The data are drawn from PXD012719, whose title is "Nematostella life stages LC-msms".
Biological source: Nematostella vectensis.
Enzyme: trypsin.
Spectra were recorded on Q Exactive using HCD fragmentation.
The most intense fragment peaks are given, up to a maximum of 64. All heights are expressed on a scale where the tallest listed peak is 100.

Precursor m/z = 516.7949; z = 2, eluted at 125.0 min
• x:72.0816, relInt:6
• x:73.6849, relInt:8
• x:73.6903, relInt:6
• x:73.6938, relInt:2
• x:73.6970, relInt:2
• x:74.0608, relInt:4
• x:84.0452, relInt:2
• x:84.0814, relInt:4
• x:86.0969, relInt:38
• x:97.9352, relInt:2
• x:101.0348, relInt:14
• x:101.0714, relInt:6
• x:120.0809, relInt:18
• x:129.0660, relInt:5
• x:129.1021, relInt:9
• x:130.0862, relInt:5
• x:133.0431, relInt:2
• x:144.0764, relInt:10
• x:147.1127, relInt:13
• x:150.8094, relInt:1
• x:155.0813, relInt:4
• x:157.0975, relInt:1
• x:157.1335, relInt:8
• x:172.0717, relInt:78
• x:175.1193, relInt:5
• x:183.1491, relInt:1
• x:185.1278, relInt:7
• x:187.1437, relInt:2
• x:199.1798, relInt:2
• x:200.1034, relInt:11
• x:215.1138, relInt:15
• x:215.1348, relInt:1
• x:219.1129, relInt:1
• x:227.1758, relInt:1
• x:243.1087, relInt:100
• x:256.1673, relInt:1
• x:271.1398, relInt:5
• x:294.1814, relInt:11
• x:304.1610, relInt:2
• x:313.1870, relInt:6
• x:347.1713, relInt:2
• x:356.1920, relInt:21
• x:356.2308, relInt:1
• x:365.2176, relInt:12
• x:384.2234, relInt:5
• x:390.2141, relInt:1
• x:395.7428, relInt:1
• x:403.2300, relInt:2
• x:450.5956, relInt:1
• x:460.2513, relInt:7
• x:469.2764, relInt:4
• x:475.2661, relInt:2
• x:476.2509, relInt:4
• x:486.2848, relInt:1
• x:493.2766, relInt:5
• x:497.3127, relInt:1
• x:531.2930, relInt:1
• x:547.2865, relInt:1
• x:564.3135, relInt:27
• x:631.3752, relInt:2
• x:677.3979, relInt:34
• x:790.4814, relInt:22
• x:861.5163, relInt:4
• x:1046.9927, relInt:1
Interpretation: (+43.01)-GAALLAQAFK - fairly confident
Modified residues: carbamylation on the N-terminus
Elemental formula: C47H77N13O13
Precursor mass error: -1.1 ppm
Share of listed intensity explained: 87%
Bond coverage: 9 of 9
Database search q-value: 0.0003
Organism: Nematostella vectensis
Fragment annotation: {"b_3": 243.1087, "b_2": 172.0717, "imm L/I": 86.0969, "y_6": 677.3979, "y_5": 564.3135, "y_7": 790.4814, "b_4": 356.1920, "imm F": 120.0809, "a_3": 215.1138, "b_1": 101.0348, "y_1": 147.1127, "y_3": 365.2176, "int(AQ)": 200.1034, "y_2": 294.1814, "a_2": 144.0764, "y_1-H2O": 129.1021, "int(AL-CO)": 157.1335, "int(AL)": 185.1278, "imm Q": 101.0714, "int(LAQ)": 313.1870, "y_1-NH3": 130.0862, "int(LAQA)": 384.2234, "y_4": 493.2766, "int(AQA)": 271.1398, "imm K-NH3": 84.0814, "y_4-NH3": 476.2509, "b_5": 469.2764, "y_8": 861.5163, "int(LL-CO)": 199.1798, "imm Q-NH3": 84.0452, "int(QAF)": 347.1713, "y_4-H2O": 475.2661, "int(LL)": 227.1758, "int(AF)": 219.1129, "y_7^2": 395.7428, "y_5-NH3": 547.2865, "int(AAL)": 256.1673}